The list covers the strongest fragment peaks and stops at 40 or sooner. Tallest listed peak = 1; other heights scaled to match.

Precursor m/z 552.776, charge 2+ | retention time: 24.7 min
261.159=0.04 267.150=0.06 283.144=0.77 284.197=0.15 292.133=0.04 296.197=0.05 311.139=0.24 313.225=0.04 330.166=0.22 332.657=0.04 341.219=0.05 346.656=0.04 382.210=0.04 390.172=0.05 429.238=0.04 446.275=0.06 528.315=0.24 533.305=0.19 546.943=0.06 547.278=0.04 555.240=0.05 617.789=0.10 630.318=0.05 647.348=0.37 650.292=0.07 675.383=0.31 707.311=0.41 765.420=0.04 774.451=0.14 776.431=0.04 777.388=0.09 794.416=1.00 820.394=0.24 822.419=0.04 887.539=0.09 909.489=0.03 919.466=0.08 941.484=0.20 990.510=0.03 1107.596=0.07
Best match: YFFNSSIAR [firm, 99%]
Intensity explained: 50%
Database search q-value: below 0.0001
Protein: RNA polymerase sigma-54 factor (rpoN, Q1DDF1)
Location: 429-437
Order not fixed by the main ion series: S6-R9
Fragment assignments:
446.28 → y4
533.31 → y5
647.35 → y6
794.42 → y7
941.48 → y8
311.14 → b2
630.32 → y6-NH3
777.39 → y7-NH3
283.14 → a2
Likely interfering peptide: SELVFPANVK, 2+, precursor 552.31. Ions: b3 330.17, b4 429.24, y5 528.32, y6 675.38, y7 774.45, y8 887.54

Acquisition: Sample organism: Myxococcus xanthus DK 1622. The sample: strain: DK1622 background; material: cells. Protein digestion was performed with trypsin. Acquisition: HCD on Orbitrap Exploris 480.